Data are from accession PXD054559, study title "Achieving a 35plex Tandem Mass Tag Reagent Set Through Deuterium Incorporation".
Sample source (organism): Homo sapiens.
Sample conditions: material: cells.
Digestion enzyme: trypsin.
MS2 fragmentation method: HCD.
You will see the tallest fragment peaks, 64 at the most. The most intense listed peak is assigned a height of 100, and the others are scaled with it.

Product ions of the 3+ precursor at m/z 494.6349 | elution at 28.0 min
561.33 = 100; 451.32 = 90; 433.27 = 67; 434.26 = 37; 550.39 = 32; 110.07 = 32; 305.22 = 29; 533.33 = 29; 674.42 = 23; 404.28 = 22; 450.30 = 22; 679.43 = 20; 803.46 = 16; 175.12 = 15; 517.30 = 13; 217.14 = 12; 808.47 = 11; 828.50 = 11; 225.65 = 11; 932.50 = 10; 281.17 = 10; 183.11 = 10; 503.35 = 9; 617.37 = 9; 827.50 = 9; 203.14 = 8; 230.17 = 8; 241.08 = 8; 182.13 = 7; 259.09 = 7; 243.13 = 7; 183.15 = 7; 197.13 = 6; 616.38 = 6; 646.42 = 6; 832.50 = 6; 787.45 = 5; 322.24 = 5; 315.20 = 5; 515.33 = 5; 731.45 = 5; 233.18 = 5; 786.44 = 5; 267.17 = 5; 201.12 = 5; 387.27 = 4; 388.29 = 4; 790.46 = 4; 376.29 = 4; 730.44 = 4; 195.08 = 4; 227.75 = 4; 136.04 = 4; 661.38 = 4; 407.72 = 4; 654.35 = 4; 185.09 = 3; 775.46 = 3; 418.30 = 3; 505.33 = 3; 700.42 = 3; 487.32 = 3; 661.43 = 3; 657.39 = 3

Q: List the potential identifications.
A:
#1 (tmtpro)-QQLEEVK(tmtpro): confident, 99%

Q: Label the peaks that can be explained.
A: y1 451.32, y2 550.39, y3 679.43, y4 808.47, b1 433.27, b2 561.33, b3 674.42, b4 803.46, b5 932.50, y3-18 661.43, y4-18 790.46, b3-17 657.39, b4-17 786.44, a3 646.42, a4 775.46, EE-18 internal 241.08, LE internal 243.13, EE internal 259.09, whole tag 305.22

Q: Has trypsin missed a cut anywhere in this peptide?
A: None were missed.